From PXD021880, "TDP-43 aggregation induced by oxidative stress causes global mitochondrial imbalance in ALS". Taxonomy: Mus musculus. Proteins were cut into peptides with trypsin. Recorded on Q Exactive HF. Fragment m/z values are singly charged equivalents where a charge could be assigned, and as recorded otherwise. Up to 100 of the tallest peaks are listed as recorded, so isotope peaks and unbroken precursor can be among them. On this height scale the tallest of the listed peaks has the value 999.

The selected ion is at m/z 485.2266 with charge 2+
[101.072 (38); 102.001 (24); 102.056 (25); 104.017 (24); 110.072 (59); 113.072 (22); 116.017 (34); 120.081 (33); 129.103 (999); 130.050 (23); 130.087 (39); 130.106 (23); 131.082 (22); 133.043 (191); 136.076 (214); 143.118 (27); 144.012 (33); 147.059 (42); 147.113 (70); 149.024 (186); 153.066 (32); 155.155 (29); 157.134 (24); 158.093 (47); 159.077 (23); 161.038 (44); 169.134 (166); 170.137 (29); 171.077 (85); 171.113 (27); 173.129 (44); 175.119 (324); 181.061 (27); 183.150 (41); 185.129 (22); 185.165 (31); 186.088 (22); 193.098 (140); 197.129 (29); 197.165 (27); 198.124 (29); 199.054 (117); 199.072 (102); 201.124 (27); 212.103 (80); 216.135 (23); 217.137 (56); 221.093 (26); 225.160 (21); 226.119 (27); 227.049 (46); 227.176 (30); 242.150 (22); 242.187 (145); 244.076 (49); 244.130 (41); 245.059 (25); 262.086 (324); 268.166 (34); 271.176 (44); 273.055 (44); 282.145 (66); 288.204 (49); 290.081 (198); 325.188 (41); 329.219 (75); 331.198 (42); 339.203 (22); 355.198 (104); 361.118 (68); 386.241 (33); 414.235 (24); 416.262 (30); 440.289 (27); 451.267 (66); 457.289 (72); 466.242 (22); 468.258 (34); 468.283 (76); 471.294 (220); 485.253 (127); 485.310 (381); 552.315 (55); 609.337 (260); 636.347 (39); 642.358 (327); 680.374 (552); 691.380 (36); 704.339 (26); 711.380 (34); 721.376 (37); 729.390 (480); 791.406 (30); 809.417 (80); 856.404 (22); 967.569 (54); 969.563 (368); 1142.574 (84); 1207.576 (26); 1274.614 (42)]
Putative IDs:
1. C(cam)EAGTYIR | confident
Molecular formula: C40H64N12O14S; Error: +0.1 ppm; Bonds covered: 7 of 7; From protein: H/ACA ribonucleoprotein complex subunit DKC1 (Dkc1, Q9ESX5); Residues: 220-227
Peak labels:
| m/z | ion |
|---|---|
| 175.119 | y1 |
| 288.204 | y2 |
| 451.267 | y3 |
| 552.315 | y4 |
| 609.337 | y5 |
| 680.374 | y6 |
| 809.417 | y7 |
| 290.081 | b2 |
| 361.118 | b3 |
| 158.093 | y1-NH3 |
| 271.176 | y2-NH3 |
| 791.406 | y7-H2O |
| 133.043 | a1 |
| 262.086 | a2 |
| 102.056 | E immonium |
| 136.076 | Y immonium |